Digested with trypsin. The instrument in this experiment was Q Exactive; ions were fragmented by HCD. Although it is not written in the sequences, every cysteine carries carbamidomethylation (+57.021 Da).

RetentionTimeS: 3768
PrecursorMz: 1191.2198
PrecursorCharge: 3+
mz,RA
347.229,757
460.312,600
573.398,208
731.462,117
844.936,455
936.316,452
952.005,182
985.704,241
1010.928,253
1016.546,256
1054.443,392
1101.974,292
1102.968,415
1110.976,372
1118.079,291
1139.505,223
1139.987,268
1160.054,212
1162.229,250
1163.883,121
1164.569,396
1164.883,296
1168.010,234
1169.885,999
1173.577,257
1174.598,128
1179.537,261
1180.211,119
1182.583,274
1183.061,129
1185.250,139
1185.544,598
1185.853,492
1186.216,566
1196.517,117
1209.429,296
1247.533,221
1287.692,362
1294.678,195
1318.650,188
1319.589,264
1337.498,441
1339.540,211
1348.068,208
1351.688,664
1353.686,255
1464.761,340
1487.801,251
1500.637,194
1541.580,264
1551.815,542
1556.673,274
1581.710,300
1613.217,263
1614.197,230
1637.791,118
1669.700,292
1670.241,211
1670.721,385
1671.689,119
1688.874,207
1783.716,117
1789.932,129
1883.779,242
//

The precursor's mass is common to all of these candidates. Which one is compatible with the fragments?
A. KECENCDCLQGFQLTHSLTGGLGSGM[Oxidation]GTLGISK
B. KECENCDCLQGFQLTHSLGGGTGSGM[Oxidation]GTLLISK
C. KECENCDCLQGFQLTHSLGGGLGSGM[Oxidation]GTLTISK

B

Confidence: 99%
Labelled peaks: 347.229 y3, 460.312 y4, 573.398 y5, 731.462 y7, 1294.678 y14, 1351.688 y15, 1464.761 y16, 1551.815 y17, 1688.874 y18, 844.936 y18++, 1789.932 y19, 952.005 y20++, 1118.079 y23++, 1318.650 y26++, 936.316 b7, 1209.429 b9, 1337.498 b10, 1541.580 b12, 1883.779 b15, 1010.928 b16++, 1054.443 b17++, 1110.976 b18++, 1139.505 b19++, 1168.010 b20++, 1196.517 b21++, 1556.673 b29++, 1613.217 b30++, 1287.692 y15-CH4SO, 1173.577 y24-NH3++, 1101.974 b18-H2O++, 1169.885 precursor-CH4SO+++, 1185.544 precursor-NH3+++